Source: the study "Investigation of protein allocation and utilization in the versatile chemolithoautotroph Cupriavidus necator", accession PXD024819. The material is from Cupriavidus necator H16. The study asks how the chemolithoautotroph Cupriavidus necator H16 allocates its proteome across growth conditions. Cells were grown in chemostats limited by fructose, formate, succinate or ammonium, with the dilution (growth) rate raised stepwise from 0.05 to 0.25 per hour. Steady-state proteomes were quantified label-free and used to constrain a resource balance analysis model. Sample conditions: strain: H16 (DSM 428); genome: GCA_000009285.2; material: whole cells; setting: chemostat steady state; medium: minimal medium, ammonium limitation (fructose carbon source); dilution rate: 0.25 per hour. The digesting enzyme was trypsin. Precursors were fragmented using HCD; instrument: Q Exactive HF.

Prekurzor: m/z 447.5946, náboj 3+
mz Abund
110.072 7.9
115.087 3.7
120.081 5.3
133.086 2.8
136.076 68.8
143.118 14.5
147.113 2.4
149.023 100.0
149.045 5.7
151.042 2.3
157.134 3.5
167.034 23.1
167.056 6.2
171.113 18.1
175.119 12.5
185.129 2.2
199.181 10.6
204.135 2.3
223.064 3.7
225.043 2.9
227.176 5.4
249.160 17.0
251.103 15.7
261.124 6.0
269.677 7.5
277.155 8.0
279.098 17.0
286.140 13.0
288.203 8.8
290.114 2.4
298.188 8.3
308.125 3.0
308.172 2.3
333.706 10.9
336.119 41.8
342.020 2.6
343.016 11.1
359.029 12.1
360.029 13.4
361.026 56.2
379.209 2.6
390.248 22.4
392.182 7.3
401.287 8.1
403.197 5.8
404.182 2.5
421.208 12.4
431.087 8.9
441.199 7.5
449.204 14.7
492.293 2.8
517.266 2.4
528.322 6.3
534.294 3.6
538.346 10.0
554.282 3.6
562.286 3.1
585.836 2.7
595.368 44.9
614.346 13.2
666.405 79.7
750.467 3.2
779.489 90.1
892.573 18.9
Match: LGDYILAGHLLR
Confidence in the match: 99%
Close rivals: -
Error: +0.6 ppm; Share of listed intensity explained: 68%; Cleavages seen: 11 of 11; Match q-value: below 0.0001; Measured neutral mass: 1339.762 Da; Residues the ladder does not order: none
Interpreted peaks: 110.072 imm H | 136.076 imm Y | 143.118 a_2 | 157.134 int. LA-28 | 171.113 b_2 | 175.119 y_1 | 185.129 int. LA | 199.181 int. IL-28 | 227.176 int. IL | 249.160 int. YI-28 | 251.103 int. DY-28 | 269.677 y_4^2+ | 277.155 int. YI | 279.098 int. DY | 286.140 b_3 | 288.203 y_2 | 298.188 y_5^2+ | 308.172 int. GHL | 333.706 y_6^2+ | 336.119 int. GDY | 379.209 int. LAGH | 390.248 y_7^2+ | 392.182 int. DYI | 401.287 y_3 | 421.208 a_4 | 449.204 b_4 | 528.322 y_9^2+ | 534.294 a_5 | 538.346 y_4 | 562.286 b_5 | 585.836 y_10^2+ | 595.368 y_5 | 614.346 y_11^2+ | 666.405 y_6 | 779.489 y_7 | 892.573 y_8